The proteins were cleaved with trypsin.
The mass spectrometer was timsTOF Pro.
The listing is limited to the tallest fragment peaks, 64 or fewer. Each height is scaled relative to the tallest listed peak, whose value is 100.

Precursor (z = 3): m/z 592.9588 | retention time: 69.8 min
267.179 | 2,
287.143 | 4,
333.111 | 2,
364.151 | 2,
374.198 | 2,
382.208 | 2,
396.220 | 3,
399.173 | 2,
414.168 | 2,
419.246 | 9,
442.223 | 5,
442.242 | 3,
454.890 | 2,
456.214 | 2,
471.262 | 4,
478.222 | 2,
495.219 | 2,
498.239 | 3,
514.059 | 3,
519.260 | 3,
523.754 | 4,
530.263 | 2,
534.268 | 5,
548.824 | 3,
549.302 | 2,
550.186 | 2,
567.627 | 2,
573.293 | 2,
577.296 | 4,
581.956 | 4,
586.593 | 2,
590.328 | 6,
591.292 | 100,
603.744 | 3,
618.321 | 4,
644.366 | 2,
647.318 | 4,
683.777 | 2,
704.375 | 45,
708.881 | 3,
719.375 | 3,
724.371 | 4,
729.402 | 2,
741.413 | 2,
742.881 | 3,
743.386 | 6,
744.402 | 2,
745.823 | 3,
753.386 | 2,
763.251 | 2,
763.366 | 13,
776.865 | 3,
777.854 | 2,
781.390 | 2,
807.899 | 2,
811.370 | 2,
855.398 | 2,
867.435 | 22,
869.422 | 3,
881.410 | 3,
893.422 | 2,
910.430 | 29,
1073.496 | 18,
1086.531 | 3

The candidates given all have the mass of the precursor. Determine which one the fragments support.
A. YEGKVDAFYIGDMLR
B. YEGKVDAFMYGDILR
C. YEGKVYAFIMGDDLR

Result: A, YEGKVDAFYIGDMLR.

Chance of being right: 0.99
Labelled peaks: 287.143 [y5-H2O^2], 419.246 [y3], 478.222 [b4], 534.268 [y4], 549.302 [a5], 577.296 [b5], 591.292 [y5], 704.375 [y6], 742.881 [y13^2], 743.386 [y13^2 isotope], 763.366 [b7], 867.435 [y7], 910.430 [b8], 1073.496 [b9]